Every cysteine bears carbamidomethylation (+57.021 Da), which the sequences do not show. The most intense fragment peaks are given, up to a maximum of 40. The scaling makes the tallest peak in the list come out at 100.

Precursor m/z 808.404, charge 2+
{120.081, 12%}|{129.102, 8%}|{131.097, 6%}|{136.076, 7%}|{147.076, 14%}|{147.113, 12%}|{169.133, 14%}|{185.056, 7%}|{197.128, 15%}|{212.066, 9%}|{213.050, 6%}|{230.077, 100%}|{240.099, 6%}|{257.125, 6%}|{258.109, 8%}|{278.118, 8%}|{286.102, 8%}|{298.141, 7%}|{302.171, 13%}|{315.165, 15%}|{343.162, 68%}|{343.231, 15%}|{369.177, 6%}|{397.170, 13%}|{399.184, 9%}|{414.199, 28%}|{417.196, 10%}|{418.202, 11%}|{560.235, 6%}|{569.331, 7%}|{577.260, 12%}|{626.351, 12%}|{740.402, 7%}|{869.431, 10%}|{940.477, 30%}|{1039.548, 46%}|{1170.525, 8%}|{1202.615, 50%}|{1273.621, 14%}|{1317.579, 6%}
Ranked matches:
- DNLAYVAENGPEPVK 99%
Backbone bonds with an ion: 11 of 14
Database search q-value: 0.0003
Precursor neutral mass: 1614.793 Da
Stretches of unproven order: D1-N2, P11-E12, P13-V14
Peak identities: y1-H2O at 129.102, imm Y at 136.076, y1 at 147.113, int. PV-CO at 169.133, int. PV at 197.128, b2-H2O at 212.066, b2-NH3 at 213.050, b2 at 230.077, a3 at 315.165, b3 at 343.162, y3 at 343.231, b4-NH3 at 397.170, b4 at 414.199, b5-NH3 at 560.235, y5 at 569.331, b5 at 577.260, y6 at 626.351, y7 at 740.402, y8 at 869.431, y9 at 940.477, y10 at 1039.548, y11 at 1202.615, y12 at 1273.621

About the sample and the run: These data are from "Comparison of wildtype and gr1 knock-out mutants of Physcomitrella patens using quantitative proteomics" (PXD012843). Organism: Physcomitrium patens. Recorded for this sample: material: protonema; treatment: high light; time: 1 h; mixed genotypes: wild type background (plastid roGFP2 sensor line) and gr1 knockout. The enzyme used for digestion was trypsin. The measurements used Q Exactive as the mass spectrometer and HCD for fragmentation.